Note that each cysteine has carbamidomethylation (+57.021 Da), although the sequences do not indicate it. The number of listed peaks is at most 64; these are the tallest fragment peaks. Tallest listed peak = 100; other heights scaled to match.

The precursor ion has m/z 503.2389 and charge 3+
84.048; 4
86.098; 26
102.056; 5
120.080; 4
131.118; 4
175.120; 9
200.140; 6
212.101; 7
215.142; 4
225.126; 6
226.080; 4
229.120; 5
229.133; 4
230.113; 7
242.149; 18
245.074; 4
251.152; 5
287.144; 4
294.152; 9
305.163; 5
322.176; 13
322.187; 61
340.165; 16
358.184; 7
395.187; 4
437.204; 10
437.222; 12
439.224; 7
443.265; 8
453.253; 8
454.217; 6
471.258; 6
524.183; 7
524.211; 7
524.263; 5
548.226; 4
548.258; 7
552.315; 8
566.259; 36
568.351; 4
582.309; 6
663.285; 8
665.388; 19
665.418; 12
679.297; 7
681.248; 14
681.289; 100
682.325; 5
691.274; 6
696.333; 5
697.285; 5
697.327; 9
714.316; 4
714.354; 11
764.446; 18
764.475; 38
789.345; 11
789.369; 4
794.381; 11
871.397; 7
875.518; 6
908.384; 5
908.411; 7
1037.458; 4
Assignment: AGTQIENIDEDFR, 0.99
PTMs: none
Molecular formula: C63H98N18O25
Mass error: -0.1 ppm
Explained intensity: 53%
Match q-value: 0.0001
Observed mass: 1506.695 Da
Fragment ions:
84.048; 4 "?"
86.098; 26 "Imm-L/I"
102.056; 5 "Imm-E"
120.080; 4 "Imm-F"
131.118; 4 "?"
175.120; 9 "y1"
200.140; 6 "?"
212.101; 7 "b3-18"
215.142; 4 "?"
225.126; 6 "?"
226.080; 4 "?"
229.120; 5 "ID internal"
229.133; 4 "?"
230.113; 7 "b3"
242.149; 18 "?"
245.074; 4 "?"
251.152; 5 "?"
287.144; 4 "?"
294.152; 9 "?"
305.163; 5 "y2-17"
322.176; 13 "?"
322.187; 61 "y2"
340.165; 16 "b4-18"
358.184; 7 "?"
395.187; 4 "?"
437.204; 10 "?"
437.222; 12 "y3"
439.224; 7 "?"
443.265; 8 "a5"
453.253; 8 "b5-18"
454.217; 6 "?"
471.258; 6 "b5"
524.183; 7 "?"
524.211; 7 "?"
524.263; 5 "?"
548.226; 4 "?"
548.258; 7 "?"
552.315; 8 "?"
566.259; 36 "y4"
568.351; 4 "?"
582.309; 6 "?"
663.285; 8 "y5-18"
665.388; 19 "?"
665.418; 12 "?"
679.297; 7 "?"
681.248; 14 "?"
681.289; 100 "y5"
682.325; 5 "?"
691.274; 6 "?"
696.333; 5 "b7-18"
697.285; 5 "?"
697.327; 9 "b7-17"
714.316; 4 "?"
714.354; 11 "b7"
764.446; 18 "?"
764.475; 38 "?"
789.345; 11 "?"
789.369; 4 "?"
794.381; 11 "y6"
871.397; 7 "?"
875.518; 6 "?"
908.384; 5 "?"
908.411; 7 "y7"
1037.458; 4 "y8"

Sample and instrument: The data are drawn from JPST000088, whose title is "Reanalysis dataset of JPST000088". Source species: Homo sapiens. Digestion enzyme: trypsin. Run on TripleTOF 5600.